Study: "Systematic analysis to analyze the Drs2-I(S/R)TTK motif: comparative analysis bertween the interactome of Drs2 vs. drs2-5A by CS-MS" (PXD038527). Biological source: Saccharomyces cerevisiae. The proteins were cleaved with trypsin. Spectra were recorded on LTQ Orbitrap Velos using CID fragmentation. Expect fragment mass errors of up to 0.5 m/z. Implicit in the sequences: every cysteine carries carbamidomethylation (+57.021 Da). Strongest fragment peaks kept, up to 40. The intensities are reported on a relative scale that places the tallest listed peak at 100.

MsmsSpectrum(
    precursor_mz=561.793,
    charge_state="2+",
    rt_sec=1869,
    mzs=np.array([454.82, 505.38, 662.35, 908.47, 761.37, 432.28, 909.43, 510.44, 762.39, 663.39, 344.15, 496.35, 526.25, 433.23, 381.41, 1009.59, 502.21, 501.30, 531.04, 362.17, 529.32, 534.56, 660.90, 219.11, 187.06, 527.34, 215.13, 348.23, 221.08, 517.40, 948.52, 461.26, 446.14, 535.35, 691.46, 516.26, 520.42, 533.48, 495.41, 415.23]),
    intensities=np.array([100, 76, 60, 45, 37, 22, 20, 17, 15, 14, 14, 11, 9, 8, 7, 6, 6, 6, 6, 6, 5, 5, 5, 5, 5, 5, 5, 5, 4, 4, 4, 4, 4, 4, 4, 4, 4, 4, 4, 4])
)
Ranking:
1. ITFVDDKER | 99%
Formula: C49H79N13O17 | Matched intensity: 82% | Bond coverage: 6 of 8 | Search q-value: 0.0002 | Source protein: Polyphosphatidylinositol phosphatase INP53 (INP53, Q12271) | Organism: Saccharomyces cerevisiae | Precursor neutral mass: 1121.571 Da
Explained peaks: 215.13 (b2) | 344.15 (b3-H2O) | 362.17 (b3) | 381.41 (y6²⁺) | 415.23 (y3-NH3) | 432.28 (y3) | 433.23 (y3 13C) | 454.82 (y7²⁺) | 461.26 (b4) | 496.35 (y8-H2O²⁺) | 505.38 (y8²⁺) | 529.32 (y4-H2O) | 662.35 (y5) | 663.39 (y5 13C) | 691.46 (b6) | 761.37 (y6) | 762.39 (y6 13C) | 908.47 (y7) | 909.43 (y7 13C) | 948.52 (b8) | 1009.59 (y8)